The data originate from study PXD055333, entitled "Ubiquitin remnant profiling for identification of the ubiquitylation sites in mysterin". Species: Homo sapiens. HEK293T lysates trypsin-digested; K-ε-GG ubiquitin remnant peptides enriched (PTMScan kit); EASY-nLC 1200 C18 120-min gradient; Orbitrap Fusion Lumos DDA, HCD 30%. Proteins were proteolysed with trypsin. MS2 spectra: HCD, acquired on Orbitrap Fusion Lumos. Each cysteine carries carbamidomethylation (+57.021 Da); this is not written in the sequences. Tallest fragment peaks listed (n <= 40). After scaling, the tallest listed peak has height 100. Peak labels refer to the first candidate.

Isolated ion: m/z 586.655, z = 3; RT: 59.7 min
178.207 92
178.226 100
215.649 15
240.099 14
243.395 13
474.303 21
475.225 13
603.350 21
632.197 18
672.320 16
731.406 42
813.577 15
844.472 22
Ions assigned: 240.099 [b2-NH3+], 474.303 [y4+], 603.350 [y5+], 672.320 [b6+], 731.406 [y6+], 844.472 [y7+]
Call: QQSQLSK[GG]LQEVSLR, good
Elemental formula: C73H128N24O26
Cleavages seen: 5 of 13
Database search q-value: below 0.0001
Protein match: Tubulin-specific chaperone E (TBCE, Q15813)
Protein positions: 122-135
Organism: Homo sapiens
Measured neutral mass: 1756.943 Da
Order not fixed by the main ion series: Q1-S6, V11-R14